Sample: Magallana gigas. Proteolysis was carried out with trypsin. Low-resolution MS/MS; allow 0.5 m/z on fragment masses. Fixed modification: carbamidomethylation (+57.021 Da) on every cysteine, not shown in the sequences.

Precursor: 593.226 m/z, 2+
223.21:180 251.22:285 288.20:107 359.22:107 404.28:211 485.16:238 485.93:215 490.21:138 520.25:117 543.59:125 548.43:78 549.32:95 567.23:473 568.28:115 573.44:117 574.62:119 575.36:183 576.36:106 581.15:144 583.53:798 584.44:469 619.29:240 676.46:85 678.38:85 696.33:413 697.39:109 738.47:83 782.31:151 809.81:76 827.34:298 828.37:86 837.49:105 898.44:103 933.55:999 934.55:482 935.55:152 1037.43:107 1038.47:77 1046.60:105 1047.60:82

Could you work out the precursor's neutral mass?
1184.437 Da, found by subtracting 1.00728 from the m/z and multiplying the difference by 2.

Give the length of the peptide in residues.
Peptide length = 11 residues.

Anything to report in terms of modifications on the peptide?
No, none to report.

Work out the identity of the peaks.
y(4) 404.28
y(5) +Y 567.23
y(6) +E 696.33
y(7) +M 827.34
y(8) +A 898.44
b(3) +DGD 288.20
b(4) +A 359.22
b(5) +M 490.21
b(6) +E 619.29
b(7) +Y 782.31
y(5)-H2O 549.32
y(5) 13C 568.28
y(6) 13C 697.39
y(7) 13C 828.37

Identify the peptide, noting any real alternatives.
1. DGDAMEYDGGR | 99%

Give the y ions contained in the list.
y4, y5, y6, y7 and y8.

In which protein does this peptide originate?
protein disulfide-isomerase (A0A8W8MXV3), residues 261 to 271 (other genes whose proteins hold it: 5).

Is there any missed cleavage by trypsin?
None were missed.